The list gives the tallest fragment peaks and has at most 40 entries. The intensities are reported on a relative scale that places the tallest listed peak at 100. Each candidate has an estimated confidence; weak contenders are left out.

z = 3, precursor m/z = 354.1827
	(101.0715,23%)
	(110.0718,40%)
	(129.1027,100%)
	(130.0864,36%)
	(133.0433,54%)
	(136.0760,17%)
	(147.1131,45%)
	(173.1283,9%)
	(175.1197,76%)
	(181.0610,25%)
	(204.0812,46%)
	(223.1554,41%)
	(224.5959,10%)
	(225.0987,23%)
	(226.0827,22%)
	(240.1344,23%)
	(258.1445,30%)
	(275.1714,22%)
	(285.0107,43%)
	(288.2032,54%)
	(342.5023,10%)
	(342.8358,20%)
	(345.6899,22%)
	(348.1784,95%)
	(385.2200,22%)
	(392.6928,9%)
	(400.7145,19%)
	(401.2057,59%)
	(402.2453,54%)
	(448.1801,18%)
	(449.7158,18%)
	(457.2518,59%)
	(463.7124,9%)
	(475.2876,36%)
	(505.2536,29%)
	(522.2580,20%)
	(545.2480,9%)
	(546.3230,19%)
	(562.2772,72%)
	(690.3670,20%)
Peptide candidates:
1. QNQKC(+57.02)NLR (0.99)
Mods: carbamidomethylation on C5 | Molecular formula: C41H73N17O14S | Precursor error: +1.8 ppm | Bonds covered: 5 of 7 | Protein match: Calcium-activated chloride channel regulator 1 (CLCA1, A8K7I4) | Location: 263-270 | Protein's organism: Homo sapiens | Observed mass: 1059.526 Da | Order not shown by the fragments: Q1-Q3
Assigned peaks: 101.0715 [a1]; 133.0433 [imm. C(cam)]; 175.1197 [y1]; 225.0987 [b2-H2O]; 226.0827 [b2-NH3]; 288.2032 [y2]; 345.6899 [y5 2+]; 348.1784 [prec-H2O 3+]; 385.2200 [y3-NH3]; 401.2057 [y6-NH3 2+]; 402.2453 [y3]; 545.2480 [y4-NH3]; 562.2772 [y4]; 690.3670 [y5]

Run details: The sample material stems from Homo sapiens. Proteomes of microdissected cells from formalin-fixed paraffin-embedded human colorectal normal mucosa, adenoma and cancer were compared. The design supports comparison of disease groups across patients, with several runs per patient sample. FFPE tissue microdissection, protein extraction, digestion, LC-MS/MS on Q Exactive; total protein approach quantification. Recorded for this sample: material: colorectal tissue, microdissected cells (FFPE); clinical group: adenoma. Enzyme used for proteolysis: trypsin. The method of fragmentation was HCD.